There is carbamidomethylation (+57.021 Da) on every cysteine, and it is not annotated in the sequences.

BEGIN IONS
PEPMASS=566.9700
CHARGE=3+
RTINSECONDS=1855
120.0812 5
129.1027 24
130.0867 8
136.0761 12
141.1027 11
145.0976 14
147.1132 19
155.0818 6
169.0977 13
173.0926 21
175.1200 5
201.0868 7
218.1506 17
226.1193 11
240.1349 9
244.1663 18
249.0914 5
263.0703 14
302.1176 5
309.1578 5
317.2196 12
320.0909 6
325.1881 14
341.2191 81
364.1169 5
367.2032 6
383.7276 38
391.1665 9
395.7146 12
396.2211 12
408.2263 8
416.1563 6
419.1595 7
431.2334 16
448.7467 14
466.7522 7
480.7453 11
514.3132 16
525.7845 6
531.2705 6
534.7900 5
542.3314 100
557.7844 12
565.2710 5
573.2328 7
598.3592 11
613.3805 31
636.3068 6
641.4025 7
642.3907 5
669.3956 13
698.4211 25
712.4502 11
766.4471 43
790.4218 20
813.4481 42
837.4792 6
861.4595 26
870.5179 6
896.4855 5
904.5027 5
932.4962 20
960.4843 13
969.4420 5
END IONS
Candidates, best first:
1) YDHVGVGTGTVVNRPK	good
Chemical formula: C74H119N23O23
Calculated mass: 1697.8849 Da
Explained intensity: 16%
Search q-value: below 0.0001
Taxon: Ectocarpus siliculosus
Neutral mass: 1697.888 Da
Stretches of unproven order: Y1-H3, V4-T8, G9-T10, N13-R14
Matched peaks:
129.10: y1-H2O
130.09: y1-NH3
136.08: Y immonium
147.11: y1
244.17: y2
416.16: b3
514.31: y4
613.38: y5
712.45: y6
870.52: y8
969.44: b10-H2O

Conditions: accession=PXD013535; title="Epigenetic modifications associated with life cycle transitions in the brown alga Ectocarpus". Species: Ectocarpus siliculosus. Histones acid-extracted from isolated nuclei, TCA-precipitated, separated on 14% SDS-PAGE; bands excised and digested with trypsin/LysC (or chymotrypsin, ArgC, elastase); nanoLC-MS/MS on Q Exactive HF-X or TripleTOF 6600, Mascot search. The sample: strain: Ec32; material: histones from isolated nuclei; extract: acid-extracted histones, SDS-PAGE gel band, protease digest. Protease used: trypsin. The fragmentation method was HCD, and the measurements were made on Q Exactive HF-X.